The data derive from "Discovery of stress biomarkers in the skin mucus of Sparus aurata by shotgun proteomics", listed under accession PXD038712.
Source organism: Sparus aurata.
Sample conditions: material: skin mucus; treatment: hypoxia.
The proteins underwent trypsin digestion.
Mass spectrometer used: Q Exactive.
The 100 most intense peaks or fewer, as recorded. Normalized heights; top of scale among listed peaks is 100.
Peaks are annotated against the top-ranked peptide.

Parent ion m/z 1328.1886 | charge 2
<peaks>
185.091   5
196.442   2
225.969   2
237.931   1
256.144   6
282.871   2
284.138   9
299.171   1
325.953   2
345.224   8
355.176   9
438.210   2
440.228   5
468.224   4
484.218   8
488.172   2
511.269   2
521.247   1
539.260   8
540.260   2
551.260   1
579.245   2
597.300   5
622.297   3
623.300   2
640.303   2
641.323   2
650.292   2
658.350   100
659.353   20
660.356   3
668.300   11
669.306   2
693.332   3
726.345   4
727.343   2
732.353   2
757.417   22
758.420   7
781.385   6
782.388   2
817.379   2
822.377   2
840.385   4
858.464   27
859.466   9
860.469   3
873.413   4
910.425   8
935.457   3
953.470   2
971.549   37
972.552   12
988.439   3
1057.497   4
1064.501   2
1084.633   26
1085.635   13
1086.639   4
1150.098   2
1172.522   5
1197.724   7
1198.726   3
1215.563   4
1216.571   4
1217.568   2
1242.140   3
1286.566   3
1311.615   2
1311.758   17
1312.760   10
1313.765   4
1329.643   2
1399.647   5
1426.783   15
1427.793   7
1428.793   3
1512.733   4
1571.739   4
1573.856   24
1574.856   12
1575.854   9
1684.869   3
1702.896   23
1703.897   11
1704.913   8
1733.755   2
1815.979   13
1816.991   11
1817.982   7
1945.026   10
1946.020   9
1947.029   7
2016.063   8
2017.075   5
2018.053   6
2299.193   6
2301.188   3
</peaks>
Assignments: 185.091 [int(PS)], 256.144 [int(PW-CO)], 284.138 [int(PW)], 345.224 [y3], 355.176 [int(PWA)], 468.224 [int(PSPW)], 484.218 [int(PWAE)], 539.260 [int(PSPWA)], 540.260 [int(PSPWA) iso1], 597.300 [int(PWAEL)], 622.297 [b6-H2O], 623.300 [b6-H2O iso1], 640.303 [b6], 641.323 [y6-NH3], 658.350 [y6], 659.353 [y6 iso1], 660.356 [y6 iso2], 668.300 [int(PSPWAE)], 669.306 [int(PSPWAE) iso1], 693.332 [b7-H2O], 726.345 [int(PWAELE)], 727.343 [int(PWAELE) iso1], 757.417 [y7], 758.420 [y7 iso1], 822.377 [b8-H2O], 840.385 [b8], 858.464 [y8], 859.466 [y8 iso1], 860.469 [y8 iso2], 935.457 [b9-H2O], 953.470 [b9], 971.549 [y9], 972.552 [y9 iso1], 1064.501 [b10-H2O], 1084.633 [y10], 1085.635 [y10 iso1], 1086.639 [y10 iso2], 1150.098 [y20++], 1197.724 [y11], 1198.726 [y11 iso1], 1242.140 [y22++], 1311.758 [y12], 1312.760 [y12 iso1], 1313.765 [y12 iso2], 1426.783 [y13], 1427.793 [y13 iso1], 1428.793 [y13 iso2], 1571.739 [b14], 1573.856 [y14], 1574.856 [y14 iso1], 1575.854 [y14 iso2], 1702.896 [y15], 1703.897 [y15 iso1], 1704.913 [y15 iso2], 1815.979 [y16], 1816.991 [y16 iso1], 1817.982 [y16 iso2], 1945.026 [y17], 1946.020 [y17 iso1], 1947.029 [y17 iso2], 2016.063 [y18], 2017.075 [y18 iso1], 2299.193 [y20]
Leading candidate: TAPSPWAELEFDNIILTVPSEAVR (0.99)
Monoisotopic mass: 2654.3592 Da
Intensity explained: 86%
From protein: Si:ch211-210b2.2 (LOC115569421, A0A671TIB5)
Position in protein: 659-682
Precursor neutral mass: 2654.363 Da
Order not fixed by the main ion series: T1-A2, P3-S4, P5-W6, P19-E21, A22-R24